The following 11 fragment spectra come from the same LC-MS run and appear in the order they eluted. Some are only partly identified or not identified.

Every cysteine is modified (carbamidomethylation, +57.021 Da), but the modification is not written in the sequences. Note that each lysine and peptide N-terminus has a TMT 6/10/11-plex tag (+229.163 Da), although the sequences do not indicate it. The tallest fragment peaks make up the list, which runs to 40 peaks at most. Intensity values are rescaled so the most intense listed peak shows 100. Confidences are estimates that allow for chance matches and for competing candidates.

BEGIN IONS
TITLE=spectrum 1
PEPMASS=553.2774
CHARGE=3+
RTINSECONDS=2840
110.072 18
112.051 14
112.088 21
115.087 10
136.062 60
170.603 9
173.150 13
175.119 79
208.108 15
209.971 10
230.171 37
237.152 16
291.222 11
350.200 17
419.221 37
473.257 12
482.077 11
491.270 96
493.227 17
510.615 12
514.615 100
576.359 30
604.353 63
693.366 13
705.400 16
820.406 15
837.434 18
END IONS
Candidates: {"SSSLTSS[Phospho]PEAARR": "more likely than not, 80%", "SSSLTS[Phospho]SPEAARR": "less likely, 15%"}
Fragment annotation under the best match: 491.270 b3, 175.119 y1, 604.353 b4, 230.171 cleaved tag, 576.359 a4, 112.088 Imm-R-NH3, 350.200 y6^2, 237.152 y4^2, 705.400 b5, 693.366 b12-H3PO4^2, 473.257 b3-H2O

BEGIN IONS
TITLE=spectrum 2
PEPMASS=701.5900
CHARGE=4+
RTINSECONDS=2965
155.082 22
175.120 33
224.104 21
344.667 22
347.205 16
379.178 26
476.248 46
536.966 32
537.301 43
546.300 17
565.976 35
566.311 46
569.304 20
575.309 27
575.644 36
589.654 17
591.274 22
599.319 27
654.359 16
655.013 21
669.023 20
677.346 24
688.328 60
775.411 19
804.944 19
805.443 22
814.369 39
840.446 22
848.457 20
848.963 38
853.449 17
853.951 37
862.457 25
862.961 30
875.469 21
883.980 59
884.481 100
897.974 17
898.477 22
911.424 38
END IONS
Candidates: {"GGALREERPGAAGGGASAPGS[Phospho]PDETAR": "highly likely, 90%"}
Modifications: phosphorylation on S21 | Precursor mass error: +2.1 ppm | Share of listed intensity explained: 44%
Fragment annotation: 688.328 y6, 476.248 y4, 814.369 y8-H3PO4, 911.424 y9-H3PO4, 853.951 b17-NH3^2, 575.644 b17^3+i, 175.120 y1, 862.961 b17^2+i, 575.309 b17^3, 379.178 y7-H3PO4^2, 862.457 b17^2, 344.667 y6^2, 591.274 y5, 898.477 b18^2+i, 853.449 b17-H2O^2, 897.974 b18^2, 546.300 b16^3, 347.205 y3

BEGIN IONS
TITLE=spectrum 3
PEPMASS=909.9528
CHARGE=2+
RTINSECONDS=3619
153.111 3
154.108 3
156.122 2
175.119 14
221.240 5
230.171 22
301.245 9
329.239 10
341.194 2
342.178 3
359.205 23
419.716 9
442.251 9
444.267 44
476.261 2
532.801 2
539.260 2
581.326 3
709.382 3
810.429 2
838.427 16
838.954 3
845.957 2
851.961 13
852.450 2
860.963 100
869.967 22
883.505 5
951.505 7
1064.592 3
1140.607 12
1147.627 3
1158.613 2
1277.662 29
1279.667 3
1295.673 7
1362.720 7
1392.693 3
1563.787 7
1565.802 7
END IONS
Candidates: {"VDHGAEIITQS[Phospho]PSR": "highly likely, 90%", "VDHGAEIIT[Phospho]QSPSR": "less likely, 10%"}
Modifications: phosphorylation on S11 | Precursor mass error: +1.9 ppm | Share of listed intensity explained: 78%
Fragment annotation under the best match: 860.963 prec-H3PO4^2, 444.267 b2, 1277.662 y12-H3PO4, 359.205 y3, 230.171 cleaved tag, 838.427 b6, 175.119 y1, 1140.607 y11-H3PO4, 329.239 b1, 442.251 y8-H3PO4^2, 301.245 a1, 1362.720 b11-H3PO4, 951.505 b7, 883.505 y8-H3PO4, 1392.693 y13-H3PO4, 1147.627 b9-H2O, 581.326 b3, 1064.592 b8, 709.382 b5, 342.178 y3-NH3, 476.261 b7^2, 810.429 a6, 532.801 b8^2, 341.194 y3-H2O

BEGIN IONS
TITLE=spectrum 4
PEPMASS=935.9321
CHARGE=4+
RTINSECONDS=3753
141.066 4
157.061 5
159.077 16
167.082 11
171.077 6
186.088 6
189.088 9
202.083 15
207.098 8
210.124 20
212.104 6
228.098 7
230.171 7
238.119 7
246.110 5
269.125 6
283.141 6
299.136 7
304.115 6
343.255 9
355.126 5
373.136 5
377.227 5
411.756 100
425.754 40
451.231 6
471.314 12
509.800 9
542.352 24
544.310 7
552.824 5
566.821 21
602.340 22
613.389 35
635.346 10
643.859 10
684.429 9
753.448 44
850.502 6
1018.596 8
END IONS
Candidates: {"IQAAAS[Phospho]PPANATAASDTNAGDRGQTNNAASASASNST": "highly likely, 90%"}
Modifications: phosphorylation on S6 | Precursor mass error: +3.2 ppm | Share of listed intensity explained: 36%
Fragment annotation: 753.448 b6-H3PO4, 613.389 b4, 542.352 b3, 471.314 b2, 189.088 y2-H2O, 684.429 b5, 343.255 b1, 207.098 y2, 1018.596 b9-H3PO4, 230.171 cleaved tag, 228.098 internal SAS-H2O, 451.231 internal PPANA, 850.502 b7-H3PO4, 304.115 y3-NH3, 283.141 internal PAN, 246.110 internal SAS

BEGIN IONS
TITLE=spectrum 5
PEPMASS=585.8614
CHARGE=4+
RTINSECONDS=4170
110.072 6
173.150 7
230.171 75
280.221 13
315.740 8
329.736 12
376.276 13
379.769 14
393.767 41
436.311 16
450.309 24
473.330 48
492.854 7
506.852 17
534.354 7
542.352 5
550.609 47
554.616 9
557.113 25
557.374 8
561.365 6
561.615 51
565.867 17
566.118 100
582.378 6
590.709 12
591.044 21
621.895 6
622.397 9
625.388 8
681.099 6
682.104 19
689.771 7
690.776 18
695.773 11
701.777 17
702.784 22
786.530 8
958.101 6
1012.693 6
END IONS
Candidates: {"KAQIITEKTS[Phospho]PK": "highly likely, 95%"}
Modifications: phosphorylation on S10 | Precursor mass error: +7.0 ppm | Share of listed intensity explained: 35%
Fragment annotation: 230.171 cleaved tag, 473.330 y2, 393.767 b3^2, 450.309 b4^2, 506.852 b5^2, 376.276 y1, 329.736 b2^2, 786.530 b3, 557.374 b6^2, 561.365 prec-H3PO4^4, 621.895 b7^2, 1012.693 b5, 542.352 y3-H3PO4

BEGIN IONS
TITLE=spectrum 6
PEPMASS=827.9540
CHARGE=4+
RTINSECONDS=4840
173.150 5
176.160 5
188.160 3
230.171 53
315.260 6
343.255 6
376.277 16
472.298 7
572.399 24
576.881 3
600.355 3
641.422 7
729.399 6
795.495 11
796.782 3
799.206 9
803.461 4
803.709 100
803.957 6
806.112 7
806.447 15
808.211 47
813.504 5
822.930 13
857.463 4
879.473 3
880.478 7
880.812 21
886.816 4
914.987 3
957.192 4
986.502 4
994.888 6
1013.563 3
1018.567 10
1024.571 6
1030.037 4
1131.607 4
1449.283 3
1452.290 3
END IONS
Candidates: {"LEQEQEGEKDIATEKPGS[Phospho]PVK": "almost certain, 98%"}
Modifications: phosphorylation on S18 | Precursor mass error: +4.4 ppm | Share of listed intensity explained: 44%
Fragment annotation: 230.171 cleaved tag, 572.399 y3, 376.277 y1, 806.447 b15^3+i, 822.930 b10^2, 795.495 y6-H3PO4, 472.298 b2, 806.112 b15^3, 641.422 y4-H3PO4, 729.399 b4, 315.260 a1, 343.255 b1, 857.463 b5, 803.461 prec-H3PO4^4, 986.502 b6, 1030.037 b14^2, 576.881 y7-H3PO4^2, 879.473 b11^2, 914.987 b12^2, 600.355 b3

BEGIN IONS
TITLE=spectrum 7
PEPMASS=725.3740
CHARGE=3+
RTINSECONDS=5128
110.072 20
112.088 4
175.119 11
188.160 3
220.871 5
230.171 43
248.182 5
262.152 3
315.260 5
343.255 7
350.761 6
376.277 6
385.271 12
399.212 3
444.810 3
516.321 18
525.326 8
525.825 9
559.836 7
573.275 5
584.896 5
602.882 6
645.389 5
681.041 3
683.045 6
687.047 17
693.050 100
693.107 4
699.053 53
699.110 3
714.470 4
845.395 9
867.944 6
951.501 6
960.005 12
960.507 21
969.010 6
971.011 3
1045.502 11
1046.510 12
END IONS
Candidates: {"IKS[Phospho]FDSLGSQSSHSR": "almost certain, 99%"}
Modifications: phosphorylation on S3 | Precursor mass error: +3.1 ppm | Share of listed intensity explained: 37%
Fragment annotation: 230.171 cleaved tag, 110.072 Imm-H, 516.321 b5-H3PO4^2, 385.271 b3-H3PO4^2, 1046.510 y10+i, 175.119 y1, 1045.502 y10, 845.395 y8, 343.255 b1, 559.836 b6-H3PO4^2, 350.761 b2^2, 315.260 a1, 573.275 y5, 112.088 Imm-R-NH3, 262.152 y2, 399.212 y3

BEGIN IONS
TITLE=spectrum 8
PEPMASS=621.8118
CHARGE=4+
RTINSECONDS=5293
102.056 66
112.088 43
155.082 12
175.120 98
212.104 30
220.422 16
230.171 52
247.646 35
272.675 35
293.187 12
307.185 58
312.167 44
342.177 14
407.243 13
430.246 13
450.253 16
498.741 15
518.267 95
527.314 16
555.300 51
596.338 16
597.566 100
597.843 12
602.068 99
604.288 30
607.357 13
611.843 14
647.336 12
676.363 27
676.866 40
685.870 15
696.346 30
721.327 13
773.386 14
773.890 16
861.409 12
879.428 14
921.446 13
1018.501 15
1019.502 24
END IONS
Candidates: {"SARS[Phospho]VEGPGGLEPSLDEYRR": "almost certain, 98%"}
Modifications: phosphorylation on S4 | Precursor mass error: +6.9 ppm | Share of listed intensity explained: 68%
Fragment annotation: 175.120 y1, 518.267 y8^2, 102.056 Imm-E, 307.185 b4-H3PO4^2, 230.171 cleaved tag, 555.300 b10-H3PO4^2, 312.167 y4^2, 112.088 Imm-R-NH3, 676.866 b12-H3PO4^2+i, 272.675 b3^2, 247.646 y3^2, 212.104 internal GPG, 696.346 y12^2, 604.288 b10^2, 676.363 b12-H3PO4^2, 773.890 y14^2+i, 527.314 b3-NH3, 1018.501 y8-NH3, 498.741 b7^2, 611.843 b11-H3PO4^2, 773.386 y14^2, 721.327 y5-NH3, 921.446 b6-H2O, 155.082 internal GP

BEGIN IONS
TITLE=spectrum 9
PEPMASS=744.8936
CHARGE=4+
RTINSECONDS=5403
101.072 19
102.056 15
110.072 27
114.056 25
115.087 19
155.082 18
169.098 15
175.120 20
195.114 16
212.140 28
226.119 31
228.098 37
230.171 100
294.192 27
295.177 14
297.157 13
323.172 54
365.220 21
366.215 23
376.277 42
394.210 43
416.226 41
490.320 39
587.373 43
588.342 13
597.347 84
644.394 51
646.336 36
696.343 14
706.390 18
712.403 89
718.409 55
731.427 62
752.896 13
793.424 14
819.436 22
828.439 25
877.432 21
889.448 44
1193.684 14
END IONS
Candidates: {"LSAVS[Phospho]SRPTT[Phospho]PPVAPPQAVSGPNK": "less likely, 25%", "LSAVSS[Phospho]RPTT[Phospho]PPVAPPQAVSGPNK": "less likely, 15%", "LS[Phospho]AVSSRPTT[Phospho]PPVAPPQAVSGPNK": "less likely, 10%", "LSAVS[Phospho]S[Phospho]RPTTPPVAPPQAVSGPNK": "less likely, 10%", "another sequence or form": "about even, 40%"}
Fragment annotation under the best match: 230.171 cleaved tag, 731.427 y5, 323.172 internal PPQ, 644.394 y4, 587.373 y3, 394.210 internal APPQ, 376.277 y1, 490.320 y2, 646.336 b10-H3PO4^2, 294.192 y3^2, 828.439 b14-H3PO4^2, 366.215 y5^2, 877.432 b14^2, 365.220 internal PPVA, 101.072 Imm-Q, 297.157 internal PQA

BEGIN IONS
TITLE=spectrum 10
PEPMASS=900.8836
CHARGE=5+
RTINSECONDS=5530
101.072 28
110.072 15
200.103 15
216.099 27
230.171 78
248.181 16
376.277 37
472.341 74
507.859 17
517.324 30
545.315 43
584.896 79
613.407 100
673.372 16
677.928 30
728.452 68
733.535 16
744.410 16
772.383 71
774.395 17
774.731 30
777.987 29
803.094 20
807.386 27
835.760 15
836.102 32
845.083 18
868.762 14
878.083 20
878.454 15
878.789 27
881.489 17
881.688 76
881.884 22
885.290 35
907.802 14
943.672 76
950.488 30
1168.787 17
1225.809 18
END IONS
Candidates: {"SLDGAAAAESTDRS[Phospho]PRPTSAPAIAQSQVTEGPGAPIKK": "about even, 55%", "SLDGAAAAES[Phospho]TDRSPRPTSAPAIAQSQVTEGPGAPIKK": "less likely, 10%", "SLDGAAAAESTDRSPRPTS[Phospho]APAIAQSQVTEGPGAPIKK": "less likely, 10%", "SLDGAAAAESTDRSPRPTSAPAIAQS[Phospho]QVTEGPGAPIKK": "less likely, 5%", "another sequence or form": "less likely, 20%"}
Fragment annotation under the best match: 613.407 y8^2, 584.896 y7^2, 230.171 cleaved tag, 943.672 y4, 472.341 y4^2, 772.383 b14-H3PO4^2, 728.452 y10^2, 545.315 b3, 376.277 y1, 677.928 y9^2, 517.324 a3, 777.987 y11^2, 101.072 Imm-Q, 216.099 internal QS, 1225.809 y8, 1168.787 y7, 507.859 y5^2, 733.535 y2, 673.372 b5, 744.410 b6, 200.103 internal AQ

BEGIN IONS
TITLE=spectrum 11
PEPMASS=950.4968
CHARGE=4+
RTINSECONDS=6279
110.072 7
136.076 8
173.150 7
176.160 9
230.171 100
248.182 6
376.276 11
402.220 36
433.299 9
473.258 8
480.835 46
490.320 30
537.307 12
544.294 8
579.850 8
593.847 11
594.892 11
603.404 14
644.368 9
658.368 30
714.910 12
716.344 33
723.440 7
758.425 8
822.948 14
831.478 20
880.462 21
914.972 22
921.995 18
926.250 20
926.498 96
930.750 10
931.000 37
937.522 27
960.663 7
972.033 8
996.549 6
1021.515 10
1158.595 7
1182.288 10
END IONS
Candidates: {"GDAAGDKLELSEDS[Phospho]PNSEQELDKIGGK": "almost certain, 98%"}
Modifications: phosphorylation on S14 | Precursor mass error: +5.2 ppm | Share of listed intensity explained: 61%
Fragment annotation: 230.171 cleaved tag, 480.835 y5^2, 402.220 b2, 716.344 b6, 490.320 y3, 658.368 b9^2, 914.972 b14-H3PO4^2, 880.462 b13^2, 831.478 y11^2, 603.404 y4, 822.948 b12^2, 537.307 b7^2, 714.910 b10^2, 376.276 y1, 594.892 y7^2, 593.847 b8^2, 433.299 y2, 758.425 b11^2, 473.258 b3, 544.294 b4, 960.663 y5, 723.440 y9^2

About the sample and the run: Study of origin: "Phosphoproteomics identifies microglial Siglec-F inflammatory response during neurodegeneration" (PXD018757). Organism of origin: Mus musculus. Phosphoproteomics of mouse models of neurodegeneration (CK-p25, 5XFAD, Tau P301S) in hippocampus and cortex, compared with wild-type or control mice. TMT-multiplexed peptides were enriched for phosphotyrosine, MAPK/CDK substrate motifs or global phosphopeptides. Experimental condition: method: TMT labelled, phosphopeptide enrichment, LC-MS/MS. The digestion used trypsin. Precursor fragmentation: HCD.